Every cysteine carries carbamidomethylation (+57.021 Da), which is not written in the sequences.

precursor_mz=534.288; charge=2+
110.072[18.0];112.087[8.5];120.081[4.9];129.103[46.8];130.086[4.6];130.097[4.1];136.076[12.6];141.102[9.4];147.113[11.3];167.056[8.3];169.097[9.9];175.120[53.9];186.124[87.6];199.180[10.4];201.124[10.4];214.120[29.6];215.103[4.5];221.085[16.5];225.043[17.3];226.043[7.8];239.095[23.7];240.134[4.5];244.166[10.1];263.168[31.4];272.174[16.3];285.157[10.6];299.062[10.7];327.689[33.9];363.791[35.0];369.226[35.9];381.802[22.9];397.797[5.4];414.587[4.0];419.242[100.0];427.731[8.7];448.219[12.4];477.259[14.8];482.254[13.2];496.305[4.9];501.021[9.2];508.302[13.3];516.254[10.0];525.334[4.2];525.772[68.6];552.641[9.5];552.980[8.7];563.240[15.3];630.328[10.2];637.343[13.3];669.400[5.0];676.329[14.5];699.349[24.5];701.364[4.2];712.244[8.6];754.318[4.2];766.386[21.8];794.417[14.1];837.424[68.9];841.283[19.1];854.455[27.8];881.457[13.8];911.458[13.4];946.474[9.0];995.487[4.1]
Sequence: NVAEERPPR
Confidence: 0.90
Chemical formula: C44H74N16O15; Theoretical neutral mass: 1066.5520 Da; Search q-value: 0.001; Observed mass: 1066.561 Da; Cleavage: one end was not made by the enzyme
Annotation:
110.072[18.0] (n/a);112.087[8.5] (imm(R-NH3));120.081[4.9] (n/a);129.103[46.8] (n/a);130.086[4.6] (n/a);130.097[4.1] (n/a);136.076[12.6] (n/a);141.102[9.4] (n/a);147.113[11.3] (n/a);167.056[8.3] (n/a);169.097[9.9] (n/a);175.120[53.9] (y1);186.124[87.6] (a2);199.180[10.4] (n/a);201.124[10.4] (n/a);214.120[29.6] (b2);215.103[4.5] (n/a);221.085[16.5] (n/a);225.043[17.3] (n/a);226.043[7.8] (n/a);239.095[23.7] (n/a);240.134[4.5] (n/a);244.166[10.1] (n/a);263.168[31.4] (y4^2);272.174[16.3] (y2);285.157[10.6] (b3);299.062[10.7] (n/a);327.689[33.9] (y5^2);363.791[35.0] (n/a);369.226[35.9] (y3);381.802[22.9] (n/a);397.797[5.4] (n/a);414.587[4.0] (n/a);419.242[100.0] (n/a);427.731[8.7] (y7^2);448.219[12.4] (n/a);477.259[14.8] (y8^2);482.254[13.2] (n/a);496.305[4.9] (n/a);501.021[9.2] (n/a);508.302[13.3] (y4-NH3);516.254[10.0] (n/a);525.334[4.2] (y4);525.772[68.6] (p-NH3^2);552.641[9.5] (n/a);552.980[8.7] (n/a);563.240[15.3] (n/a);630.328[10.2] (n/a);637.343[13.3] (y5-NH3);669.400[5.0] (n/a);676.329[14.5] (n/a);699.349[24.5] (b6);701.364[4.2] (n/a);712.244[8.6] (n/a);754.318[4.2] (n/a);766.386[21.8] (y6-NH3);794.417[14.1] (n/a);837.424[68.9] (y7-NH3);841.283[19.1] (n/a);854.455[27.8] (y7);881.457[13.8] (n/a);911.458[13.4] (n/a);946.474[9.0] (n/a);995.487[4.1] (n/a)

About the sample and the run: Protein digestion was performed with trypsin. Data were collected with HCD fragmentation on Orbitrap Fusion Lumos.